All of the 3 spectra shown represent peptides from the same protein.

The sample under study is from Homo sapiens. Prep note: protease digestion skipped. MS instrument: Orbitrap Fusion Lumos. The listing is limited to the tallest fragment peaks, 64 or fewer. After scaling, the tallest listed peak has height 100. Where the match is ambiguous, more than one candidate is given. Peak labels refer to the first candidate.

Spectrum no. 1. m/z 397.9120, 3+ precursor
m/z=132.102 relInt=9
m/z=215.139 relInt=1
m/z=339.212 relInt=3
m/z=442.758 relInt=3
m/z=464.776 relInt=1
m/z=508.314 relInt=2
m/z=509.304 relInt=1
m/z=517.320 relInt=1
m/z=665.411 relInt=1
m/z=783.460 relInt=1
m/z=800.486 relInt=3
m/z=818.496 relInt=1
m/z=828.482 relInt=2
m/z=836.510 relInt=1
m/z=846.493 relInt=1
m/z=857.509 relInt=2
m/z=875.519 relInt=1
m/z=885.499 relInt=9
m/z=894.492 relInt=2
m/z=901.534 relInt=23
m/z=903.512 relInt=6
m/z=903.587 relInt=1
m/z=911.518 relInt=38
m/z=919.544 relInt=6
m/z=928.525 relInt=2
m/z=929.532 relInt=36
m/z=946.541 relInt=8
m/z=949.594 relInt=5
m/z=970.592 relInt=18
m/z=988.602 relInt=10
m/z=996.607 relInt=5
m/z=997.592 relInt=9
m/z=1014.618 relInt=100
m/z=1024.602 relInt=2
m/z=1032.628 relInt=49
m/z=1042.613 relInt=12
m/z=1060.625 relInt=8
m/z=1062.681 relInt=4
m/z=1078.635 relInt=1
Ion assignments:
132.102	y1
949.594	y7
1062.681	y8
846.493	b6
1060.625	b8
828.482	b6-H2O
929.532	b7-H2O
1042.613	b8-H2O
215.139	a2
818.496	a6
1032.628	a8
Best match: ELKRRYTII
Posterior probability: 0.99

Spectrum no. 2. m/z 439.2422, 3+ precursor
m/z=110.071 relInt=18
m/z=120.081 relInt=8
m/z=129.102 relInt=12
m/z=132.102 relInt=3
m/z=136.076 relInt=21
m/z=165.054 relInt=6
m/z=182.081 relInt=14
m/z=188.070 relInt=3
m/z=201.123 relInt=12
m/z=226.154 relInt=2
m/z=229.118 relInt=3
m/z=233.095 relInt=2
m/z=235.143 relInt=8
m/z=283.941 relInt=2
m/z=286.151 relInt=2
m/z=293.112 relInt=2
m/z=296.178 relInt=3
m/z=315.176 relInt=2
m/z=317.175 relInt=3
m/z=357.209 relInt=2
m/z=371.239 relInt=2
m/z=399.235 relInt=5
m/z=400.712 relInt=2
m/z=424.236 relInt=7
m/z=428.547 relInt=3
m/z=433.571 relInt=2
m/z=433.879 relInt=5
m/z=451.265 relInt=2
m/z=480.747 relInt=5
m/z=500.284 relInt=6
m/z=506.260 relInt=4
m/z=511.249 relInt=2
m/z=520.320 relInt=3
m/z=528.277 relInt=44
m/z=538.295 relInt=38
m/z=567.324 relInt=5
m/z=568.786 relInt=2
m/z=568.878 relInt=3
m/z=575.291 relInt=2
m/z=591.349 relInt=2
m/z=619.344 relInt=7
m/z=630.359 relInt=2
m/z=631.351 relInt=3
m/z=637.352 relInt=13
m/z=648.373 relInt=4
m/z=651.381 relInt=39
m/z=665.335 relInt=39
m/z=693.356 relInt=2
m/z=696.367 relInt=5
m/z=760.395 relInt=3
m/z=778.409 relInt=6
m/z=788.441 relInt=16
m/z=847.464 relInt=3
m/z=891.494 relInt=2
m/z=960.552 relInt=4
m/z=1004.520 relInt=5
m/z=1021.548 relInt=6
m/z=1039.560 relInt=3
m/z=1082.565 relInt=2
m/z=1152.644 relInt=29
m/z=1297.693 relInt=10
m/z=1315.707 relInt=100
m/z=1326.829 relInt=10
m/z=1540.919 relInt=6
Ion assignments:
182.081	y1
451.265	y3
538.295	y4
651.381	y5
788.441	y6
286.151	b2
399.235	b3
528.277	b4
665.335	b5
1021.548	b8
511.249	b4-NH3
1004.520	b8-NH3
371.239	a3
500.284	a4
433.571	precursor-NH3+++
1315.707	precursor
201.123	int(LS)
110.071	Imm-H
136.076	Imm-Y
Best match: REIEHLSRLY
Posterior probability: 0.99

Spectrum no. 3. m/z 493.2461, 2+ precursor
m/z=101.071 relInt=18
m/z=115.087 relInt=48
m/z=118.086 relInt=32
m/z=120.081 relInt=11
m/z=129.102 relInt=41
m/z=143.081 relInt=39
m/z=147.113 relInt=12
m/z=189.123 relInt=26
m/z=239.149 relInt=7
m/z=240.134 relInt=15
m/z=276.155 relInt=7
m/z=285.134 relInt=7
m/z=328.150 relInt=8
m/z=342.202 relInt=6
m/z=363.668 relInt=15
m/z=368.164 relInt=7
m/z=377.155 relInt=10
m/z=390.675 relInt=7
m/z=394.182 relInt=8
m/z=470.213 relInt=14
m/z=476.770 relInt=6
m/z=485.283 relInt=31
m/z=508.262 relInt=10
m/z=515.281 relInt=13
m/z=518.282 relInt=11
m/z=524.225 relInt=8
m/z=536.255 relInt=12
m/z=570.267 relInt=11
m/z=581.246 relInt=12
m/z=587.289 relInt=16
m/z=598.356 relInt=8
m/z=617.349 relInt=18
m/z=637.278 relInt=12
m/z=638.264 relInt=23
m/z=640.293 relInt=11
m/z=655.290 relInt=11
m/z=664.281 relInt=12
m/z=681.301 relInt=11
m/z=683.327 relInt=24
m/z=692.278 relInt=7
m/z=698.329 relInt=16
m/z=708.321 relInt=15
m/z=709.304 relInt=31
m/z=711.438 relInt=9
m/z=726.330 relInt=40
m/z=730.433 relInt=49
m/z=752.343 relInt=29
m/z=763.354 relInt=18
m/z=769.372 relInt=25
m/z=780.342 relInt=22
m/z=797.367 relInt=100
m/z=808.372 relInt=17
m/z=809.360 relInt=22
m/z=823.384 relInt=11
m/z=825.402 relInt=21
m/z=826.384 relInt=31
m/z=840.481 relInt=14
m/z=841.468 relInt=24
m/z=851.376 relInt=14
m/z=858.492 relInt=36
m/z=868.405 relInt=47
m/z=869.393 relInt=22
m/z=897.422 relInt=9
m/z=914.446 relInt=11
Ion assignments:
118.086	y1
189.123	y2
587.289	y5
914.446	y8
143.081	b2
536.255	b5
683.327	b6
797.367	b7
868.405	b8
570.267	y5-NH3
698.329	y6-NH3
826.384	y7-NH3
897.422	y8-NH3
780.342	b7-NH3
390.675	b7-NH3++
851.376	b8-NH3
115.087	a2
508.262	a5
769.372	a7
394.182	int(QQH)
470.213	int(HFNA)
101.071	Imm-Q
120.081	Imm-F
Best match: AAQQHFNAV
Posterior probability: 0.99

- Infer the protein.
  Structural maintenance of chromosomes protein 2 (SMC2, O95347).

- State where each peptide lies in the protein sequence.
  REIEHLSRLY (225-234), AAQQHFNAV (375-383), ELKRRYTII (568-576).

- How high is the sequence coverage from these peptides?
  Coverage: 28 of 1197 residues, 2%.